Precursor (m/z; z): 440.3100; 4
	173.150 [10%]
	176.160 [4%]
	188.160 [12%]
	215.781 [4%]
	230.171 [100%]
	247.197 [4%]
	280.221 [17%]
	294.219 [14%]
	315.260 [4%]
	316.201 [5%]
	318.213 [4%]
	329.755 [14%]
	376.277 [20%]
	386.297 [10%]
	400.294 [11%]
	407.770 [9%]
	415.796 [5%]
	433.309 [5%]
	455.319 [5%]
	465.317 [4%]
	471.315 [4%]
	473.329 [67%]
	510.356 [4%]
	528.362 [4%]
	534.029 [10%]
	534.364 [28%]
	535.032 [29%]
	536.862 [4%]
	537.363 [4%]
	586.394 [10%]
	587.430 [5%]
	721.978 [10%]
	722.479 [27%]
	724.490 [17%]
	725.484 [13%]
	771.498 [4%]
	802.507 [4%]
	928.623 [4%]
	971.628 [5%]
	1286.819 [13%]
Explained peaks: 230.171 [whole tag]; 294.219 [b1++]; 376.277 [y1]; 400.294 [b3++]; 415.796 [y3++]; 455.319 [y2-H2O]; 471.315 [y4-H2O++]; 473.329 [y2]; 536.862 [y5++]; 537.363 [y5++ iso1]; 586.394 [y6++]; 587.430 [b1]; 928.623 [b4]
Peptide candidates:
- [TMT6plex]-K[TMT6plex]VIEK[TMT6plex]PK[TMT6plex], probability 0.99
PTMs: a TMT 6/10/11-plex tag on the N-terminus, a TMT 6/10/11-plex tag on K1, a TMT 6/10/11-plex tag on K5 and a TMT 6/10/11-plex tag on K7
Theoretical neutral mass: 1757.1950 Da
Protein match: Titin (Ttn, A2ASS6)
Taxon: Mus musculus
Neutral mass: 1757.211 Da

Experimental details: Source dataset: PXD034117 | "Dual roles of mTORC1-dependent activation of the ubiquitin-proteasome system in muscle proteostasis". The sample under study is from Mus musculus. Recorded for this sample: material: skeletal muscle. Protein digestion was performed with trypsin. Source instrument: Q Exactive HF.